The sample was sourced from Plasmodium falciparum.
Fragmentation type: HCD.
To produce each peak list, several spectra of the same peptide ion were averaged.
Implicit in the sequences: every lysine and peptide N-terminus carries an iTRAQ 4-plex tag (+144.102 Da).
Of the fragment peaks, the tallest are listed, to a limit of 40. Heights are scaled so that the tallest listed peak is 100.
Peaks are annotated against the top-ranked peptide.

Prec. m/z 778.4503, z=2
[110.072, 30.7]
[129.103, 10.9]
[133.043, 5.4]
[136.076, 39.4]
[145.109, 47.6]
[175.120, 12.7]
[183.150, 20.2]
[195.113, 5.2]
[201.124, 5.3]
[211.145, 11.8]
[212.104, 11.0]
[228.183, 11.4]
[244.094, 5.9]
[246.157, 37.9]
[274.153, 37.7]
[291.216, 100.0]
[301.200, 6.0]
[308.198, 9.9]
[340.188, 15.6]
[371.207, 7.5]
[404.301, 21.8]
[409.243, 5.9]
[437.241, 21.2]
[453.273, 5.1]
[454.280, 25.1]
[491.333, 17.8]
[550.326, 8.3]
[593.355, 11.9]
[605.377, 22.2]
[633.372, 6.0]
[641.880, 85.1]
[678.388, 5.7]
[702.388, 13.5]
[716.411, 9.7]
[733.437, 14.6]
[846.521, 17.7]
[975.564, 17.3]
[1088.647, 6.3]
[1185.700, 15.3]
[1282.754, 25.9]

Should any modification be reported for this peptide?
No, there is none to report.

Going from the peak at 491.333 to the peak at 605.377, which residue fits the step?
Subtraction gives 114.044, which matches the residue mass of asparagine (N) (114.043).

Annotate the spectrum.
y1+ = 291.22, y2+ = 404.30, y3+ = 491.33, y4+ = 605.38, y5+ = 733.44, y6+ = 846.52, y7+ = 975.56, y8+ = 1088.65, y9+ = 1185.70, y9++ = 593.36, y10+ = 1282.75, y10++ = 641.88, b1+ = 274.15, b2+ = 371.21, y5-NH3+ = 716.41, y10-NH3++ = 633.37, a1+ = 246.16, PI-CO internal = 183.15, PP internal = 195.11, SL internal = 201.12, PI internal = 211.15, PPI internal = 308.20, PIE internal = 340.19, PPIE internal = 437.24, PIEL internal = 453.27, PPIEL internal = 550.33, PPIELQ internal = 678.39, intact tag = 145.11

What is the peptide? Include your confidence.
EPPIELQNSLK
Conf.: very strong